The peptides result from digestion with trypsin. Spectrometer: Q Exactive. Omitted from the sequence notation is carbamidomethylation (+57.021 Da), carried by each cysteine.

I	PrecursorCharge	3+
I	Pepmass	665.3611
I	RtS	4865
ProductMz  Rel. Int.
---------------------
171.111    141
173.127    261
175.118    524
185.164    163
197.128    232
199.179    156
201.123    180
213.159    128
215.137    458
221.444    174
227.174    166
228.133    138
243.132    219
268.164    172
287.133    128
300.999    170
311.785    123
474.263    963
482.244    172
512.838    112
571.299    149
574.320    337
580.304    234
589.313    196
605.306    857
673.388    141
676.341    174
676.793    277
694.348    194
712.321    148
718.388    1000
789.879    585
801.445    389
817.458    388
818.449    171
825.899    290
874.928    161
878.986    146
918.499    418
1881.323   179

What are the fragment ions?
175.12 (y1 +R), 474.26 (y4 +GLE), 605.31 (y5 +M), 718.39 (y6 +I), 817.46 (y7 +V), 918.50 (y8 +T), 243.13 (b2 +EI), 694.35 (b6), 482.24 (b9^2 +PTA), 589.31 (b11^2 +LT), 287.13 (y2-NH3), 676.34 (b6-H2O), 580.30 (b11-H2O^2), 215.14 (a2), 171.11 (int(GL)), 173.13 (int(TV-CO)), 185.16 (int(IV-CO)), 201.12 (int(TV)), 213.16 (int(IV)), 228.13 (int(VQ))

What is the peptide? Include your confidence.
EIVQHSPTALTVIMGLER
Confidence: secure

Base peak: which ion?
That peak, m/z 718.388, is y6: the last 6 residues (IMGLER), charge 1+.